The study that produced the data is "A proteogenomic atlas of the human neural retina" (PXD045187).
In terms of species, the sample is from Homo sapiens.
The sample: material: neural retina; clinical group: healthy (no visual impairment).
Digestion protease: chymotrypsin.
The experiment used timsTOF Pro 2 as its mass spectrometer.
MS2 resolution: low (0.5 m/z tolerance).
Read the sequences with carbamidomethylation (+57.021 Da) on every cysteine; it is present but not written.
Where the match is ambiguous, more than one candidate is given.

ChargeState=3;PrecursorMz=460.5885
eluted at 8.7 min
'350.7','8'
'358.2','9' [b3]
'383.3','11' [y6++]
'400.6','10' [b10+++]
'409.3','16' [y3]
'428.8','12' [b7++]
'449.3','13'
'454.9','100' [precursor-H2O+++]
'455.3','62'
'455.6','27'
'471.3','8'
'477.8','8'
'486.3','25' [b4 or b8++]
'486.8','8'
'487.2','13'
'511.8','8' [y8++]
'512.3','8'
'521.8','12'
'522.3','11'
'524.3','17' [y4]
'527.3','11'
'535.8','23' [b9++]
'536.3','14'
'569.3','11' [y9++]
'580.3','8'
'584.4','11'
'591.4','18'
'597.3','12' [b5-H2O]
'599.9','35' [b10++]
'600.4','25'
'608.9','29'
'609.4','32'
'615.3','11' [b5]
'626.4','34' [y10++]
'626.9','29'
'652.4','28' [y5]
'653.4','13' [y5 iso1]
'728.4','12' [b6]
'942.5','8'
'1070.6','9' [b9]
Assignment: KNDKEIKDVKY
Confidence in the match: very high, 99%
Modifications: none
Error: -1.4 ppm
Matched intensity: 52%
Bonds covered: 9 of 10
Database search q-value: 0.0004
Source protein: Cell adhesion molecule 2 (CADM2, Q8N3J6)
Taxon: Homo sapiens